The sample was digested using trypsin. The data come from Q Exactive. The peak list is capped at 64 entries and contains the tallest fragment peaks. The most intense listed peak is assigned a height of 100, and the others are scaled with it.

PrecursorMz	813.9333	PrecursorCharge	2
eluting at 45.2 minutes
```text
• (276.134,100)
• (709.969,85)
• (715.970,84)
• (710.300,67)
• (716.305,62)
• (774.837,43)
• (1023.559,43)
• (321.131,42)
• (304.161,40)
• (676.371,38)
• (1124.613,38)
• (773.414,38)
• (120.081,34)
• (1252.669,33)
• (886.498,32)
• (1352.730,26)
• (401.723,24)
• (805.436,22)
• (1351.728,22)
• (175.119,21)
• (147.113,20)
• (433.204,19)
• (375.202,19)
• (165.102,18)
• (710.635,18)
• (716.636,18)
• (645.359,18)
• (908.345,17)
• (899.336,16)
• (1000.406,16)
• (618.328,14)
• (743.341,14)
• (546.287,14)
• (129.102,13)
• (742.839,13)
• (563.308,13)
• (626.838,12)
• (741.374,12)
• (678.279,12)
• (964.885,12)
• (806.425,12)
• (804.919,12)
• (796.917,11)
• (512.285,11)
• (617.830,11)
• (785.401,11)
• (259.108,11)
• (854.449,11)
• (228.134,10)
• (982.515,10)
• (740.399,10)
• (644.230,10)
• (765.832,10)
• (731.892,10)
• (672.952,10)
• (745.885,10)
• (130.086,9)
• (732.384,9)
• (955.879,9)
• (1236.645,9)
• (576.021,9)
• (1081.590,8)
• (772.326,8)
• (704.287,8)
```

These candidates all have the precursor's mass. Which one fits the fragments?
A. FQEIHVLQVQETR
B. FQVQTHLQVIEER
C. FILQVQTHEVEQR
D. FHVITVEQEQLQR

Option B. How many b and y ions match? 5 for A, 21 for B, 2 for C and 2 for D.

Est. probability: 99%
Matched peaks:
* 120.081 = imm F
* 175.119 = y1
* 228.134 = internal QV
* 259.108 = b2-17
* 276.134 = b2
* 304.161 = y2
* 375.202 = b3
* 433.204 = y3
* 512.285 = y8^2+
* 546.287 = y4
* 617.830 = y10-18^2+
* 618.328 = y10-17^2+
* 626.838 = y10^2+
* 645.359 = y5
* 676.371 = y11^2+
* 731.892 = y12-17^2+
* 740.399 = y12^2+
* 741.374 = b6
* 773.414 = y6
* 804.919 = precursor-18^2+
* 854.449 = b7
* 886.498 = y7
* 982.515 = b8
* 1023.559 = y8
* 1081.590 = b9
* 1124.613 = y9
* 1252.669 = y10
* 1351.728 = y11
* 1352.730 = y11 13C